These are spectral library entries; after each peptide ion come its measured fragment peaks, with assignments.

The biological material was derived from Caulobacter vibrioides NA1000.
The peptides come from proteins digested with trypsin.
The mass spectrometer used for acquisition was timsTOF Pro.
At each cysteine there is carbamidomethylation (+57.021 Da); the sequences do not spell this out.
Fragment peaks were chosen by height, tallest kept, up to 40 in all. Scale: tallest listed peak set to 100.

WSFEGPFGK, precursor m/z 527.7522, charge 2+
<peaks>
228.112[5]
229.096[5]
246.122[4] "a2+"
257.091[17]
274.117[7] "b2+"
302.146[5]
320.162[5]
349.173[4]
351.199[15] "y3+"
358.162[10]
376.165[24]
385.187[9]
386.154[4]
403.174[5] "b3-H2O+"
404.162[9]
448.254[34] "y4+"
487.260[7]
488.216[4]
505.210[9]
505.277[85] "y5+"
518.229[5]
533.203[9]
562.225[5]
572.215[5]
578.264[4]
590.224[12]
616.307[18] "y6-H2O+"
634.319[63] "y6+"
665.292[4]
763.378[4] "y7-H2O+"
781.386[89] "y7+"
850.414[8] "y8-H2O+"
868.420[100] "y8+"
878.408[7]
907.406[9]
923.423[6]
1009.477[21]
1019.459[11]
1037.475[37]
1054.497[10] "precursor+"
</peaks>
Posterior probability: 99%